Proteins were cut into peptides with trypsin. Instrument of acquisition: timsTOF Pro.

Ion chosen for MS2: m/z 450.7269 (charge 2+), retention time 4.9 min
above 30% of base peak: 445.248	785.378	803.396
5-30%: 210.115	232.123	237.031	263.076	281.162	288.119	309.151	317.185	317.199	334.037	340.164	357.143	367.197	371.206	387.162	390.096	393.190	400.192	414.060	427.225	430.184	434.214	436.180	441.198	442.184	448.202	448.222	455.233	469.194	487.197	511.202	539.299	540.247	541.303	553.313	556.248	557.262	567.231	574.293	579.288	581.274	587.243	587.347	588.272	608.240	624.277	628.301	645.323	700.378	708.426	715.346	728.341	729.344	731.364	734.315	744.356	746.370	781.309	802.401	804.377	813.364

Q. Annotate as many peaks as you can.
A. y3 +AAR = 317.20, y5 +GA = 445.25, y6 +E = 574.29, y7 +A = 645.32, y8 +T = 746.37, y9 +G = 803.40, y4-17 = 371.21, y6-17 = 557.26, y7-17 = 628.30, y8-17 = 729.34, y9-18 = 785.38, y9-18^2 = 393.19, b4-18 = 309.15

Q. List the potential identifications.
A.
1) PGTAEGAAAR - 0.99

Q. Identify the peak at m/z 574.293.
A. Peak at m/z 574.293, assigned y6: the last 6 residues (EGAAAR), charge 1+.

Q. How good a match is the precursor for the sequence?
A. Theory gives m/z 450.7303; the error is then -7.6 ppm.

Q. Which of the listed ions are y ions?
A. y3, y5, y6, y7, y8 and y9.